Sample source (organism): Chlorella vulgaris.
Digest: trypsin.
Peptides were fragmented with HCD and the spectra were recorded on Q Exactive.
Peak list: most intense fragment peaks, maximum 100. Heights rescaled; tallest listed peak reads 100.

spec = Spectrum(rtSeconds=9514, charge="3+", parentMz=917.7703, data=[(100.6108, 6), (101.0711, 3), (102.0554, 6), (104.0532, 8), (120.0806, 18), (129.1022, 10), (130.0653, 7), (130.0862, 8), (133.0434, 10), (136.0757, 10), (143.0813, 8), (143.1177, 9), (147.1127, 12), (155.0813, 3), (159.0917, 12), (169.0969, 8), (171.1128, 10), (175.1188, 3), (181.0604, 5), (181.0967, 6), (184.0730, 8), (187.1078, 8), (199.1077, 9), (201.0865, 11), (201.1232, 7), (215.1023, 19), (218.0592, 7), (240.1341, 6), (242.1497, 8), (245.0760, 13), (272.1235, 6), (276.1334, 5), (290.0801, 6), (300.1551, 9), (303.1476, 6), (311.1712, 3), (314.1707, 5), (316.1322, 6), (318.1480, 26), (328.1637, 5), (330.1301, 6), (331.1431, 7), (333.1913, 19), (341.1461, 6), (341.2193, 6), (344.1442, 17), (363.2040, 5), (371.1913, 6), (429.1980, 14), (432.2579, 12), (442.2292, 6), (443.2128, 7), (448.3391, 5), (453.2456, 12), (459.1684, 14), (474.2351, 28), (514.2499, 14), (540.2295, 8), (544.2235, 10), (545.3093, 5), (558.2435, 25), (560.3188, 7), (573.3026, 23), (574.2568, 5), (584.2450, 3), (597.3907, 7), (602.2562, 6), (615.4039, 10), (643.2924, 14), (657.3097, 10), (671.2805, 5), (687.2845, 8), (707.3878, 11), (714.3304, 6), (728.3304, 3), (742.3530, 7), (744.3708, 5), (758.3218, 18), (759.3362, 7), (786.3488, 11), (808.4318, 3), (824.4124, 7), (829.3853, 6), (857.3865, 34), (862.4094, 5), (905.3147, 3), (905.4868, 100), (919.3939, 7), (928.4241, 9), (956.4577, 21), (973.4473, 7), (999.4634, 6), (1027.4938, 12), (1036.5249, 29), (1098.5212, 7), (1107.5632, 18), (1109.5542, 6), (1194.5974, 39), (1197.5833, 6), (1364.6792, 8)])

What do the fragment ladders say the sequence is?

The uncharged mass of the precursor at m/z 917.7703 (3+) is 2750.289 Da.

Reading the y ions from the C-terminus, with water plus a proton (19.018) as the start:
y1 147.1127: +128.0949 = K
y2 333.1913: +186.0786 = W
y3 432.2579: +99.0666 = V
y4 560.3188: +128.0609 = Q
y5 707.3878: +147.0690 = F
y6 808.4318: +101.0440 = T
y7 905.4868: +97.0550 = P
y8 1036.5249: +131.0381 = M
y9 1107.5632: +71.0383 = A
y10 1194.5974: +87.0342 = S
Last y -> MH+ (whole peptide): 1556.70 = residues left unassigned

Stepping through the b ions from the N-terminus, beginning from a proton (1.007):
b2 215.1023: +214.0950 = a gap, perhaps D + V
b3 314.1707: +99.0684 = V
b4 429.1980: +115.0273 = D
b5 558.2435: +129.0455 = E
b6 657.3097: +99.0662 = V
b7 786.3488: +129.0391 = E
b8 857.3865: +71.0377 = A
b9 956.4577: +99.0712 = V
b10 1027.4938: +71.0361 = A
b11 1098.5212: +71.0274 = A

Given the precursor mass, the b ion at 1098.5212 and the y ion at 1194.5974 break bonds that are 459.19 apart: residues left unassigned

Together the steps give <214.0950>VDEVEAVAA<459.19>SAMPTFQVWK, with each open stretch written as its mass.

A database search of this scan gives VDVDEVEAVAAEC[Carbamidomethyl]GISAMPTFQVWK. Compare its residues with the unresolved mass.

214.0950 = VD (calculated 214.095)
459.19 = EC[Carbamidomethyl]GI (calculated 459.179)
Total: 2750.293 Da calculated, 2750.289 Da from the precursor.

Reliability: very strong
Assigned peaks:
y1	147.1127
y2	333.1913
y3	432.2579
y4	560.3188
y5	707.3878
y6	808.4318
y7	905.4868
y7++	453.2456
y8	1036.5249
y9	1107.5632
y10	1194.5974
b2	215.1023
b3	314.1707
b4	429.1980
b5	558.2435
b6	657.3097
b7	786.3488
b8	857.3865
b9	956.4577
b10	1027.4938
b11	1098.5212
y1-H2O	129.1022
y1-NH3	130.0862
b5-H2O	540.2295
a2	187.1078
internal AA	143.0813
internal AV-CO	143.1177
internal AV	171.1128
internal PT-H2O	181.0967
internal PT	199.1077
internal EA	201.0865
internal IS	201.1232
internal C[Carbamidomethyl]G	218.0592
internal AVA	242.1497
internal DE	245.0760
internal AAE	272.1235
internal FQ	276.1334
internal EC[Carbamidomethyl]	290.0801
internal VEA	300.1551
internal DVD	330.1301
internal C[Carbamidomethyl]GI	331.1431
internal VDE	344.1442
internal EAVA	371.1913
internal VDEV	443.2128
internal DVDE	459.1684
internal PTFQ	474.2351
internal PTFQV	573.3026
immonium Q	101.0711
immonium E	102.0554
immonium M	104.0532
immonium F	120.0806
immonium C(cam)	133.0434
immonium W	159.0917